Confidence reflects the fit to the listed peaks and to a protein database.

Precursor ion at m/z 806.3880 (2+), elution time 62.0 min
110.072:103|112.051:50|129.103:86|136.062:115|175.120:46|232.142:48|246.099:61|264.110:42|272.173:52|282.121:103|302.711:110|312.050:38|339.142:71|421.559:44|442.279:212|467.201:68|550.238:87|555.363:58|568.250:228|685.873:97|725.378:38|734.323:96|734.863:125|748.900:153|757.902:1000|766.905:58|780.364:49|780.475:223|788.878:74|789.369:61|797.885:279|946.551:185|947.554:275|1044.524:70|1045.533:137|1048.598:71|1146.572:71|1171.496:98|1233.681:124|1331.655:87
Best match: GSHGQTPS(ph)PGALPLGR - 99%
Mods: phosphorylation on S8
Calculated mass: 1610.7566 Da
Intensity explained: 33%
Cleavages seen: 9 of 15
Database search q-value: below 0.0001
Source protein: Synapsin-1 (SYN1, P17600)
Position in protein: 431-446
Neutral mass: 1610.761 Da
Order not fixed by the main ion series: G1-H3, P7-S8, P9-A11, P13-L14
Peak identities:
110.072:103 <immonium H>|112.051:50 <unknown>|129.103:86 <unknown>|136.062:115 <unknown>|175.120:46 <y_1>|232.142:48 <y_2>|246.099:61 <unknown>|264.110:42 <b_3-H2O>|272.173:52 <unknown>|282.121:103 <b_3>|302.711:110 <unknown>|312.050:38 <unknown>|339.142:71 <b_4>|421.559:44 <unknown>|442.279:212 <y_4>|467.201:68 <b_5>|550.238:87 <b_6-H2O>|555.363:58 <y_5>|568.250:228 <b_6>|685.873:97 <unknown>|725.378:38 <unknown>|734.323:96 <b_8-H3PO4>|734.863:125 <unknown>|748.900:153 <unknown>|757.902:1000 <unknown>|766.905:58 <unknown>|780.364:49 <unknown>|780.475:223 <y_8>|788.878:74 <unknown>|789.369:61 <unknown>|797.885:279 <unknown>|946.551:185 <y_10-H3PO4>|947.554:275 <unknown>|1044.524:70 <y_10>|1045.533:137 <unknown>|1048.598:71 <unknown>|1146.572:71 <unknown>|1171.496:98 <unknown>|1233.681:124 <unknown>|1331.655:87 <unknown>

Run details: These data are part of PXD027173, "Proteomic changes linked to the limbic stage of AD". Derived from Homo sapiens. Conditions of this sample: material: brain tissue, perirhinal cortex; clinical group: Alzheimer's disease (Braak stage III-IV); extract: Fe(III)-IMAC phosphopeptide enrichment. Digestion of the proteins employed trypsin. The peptide ions were fragmented by HCD; the mass spectrometer was Q Exactive HF.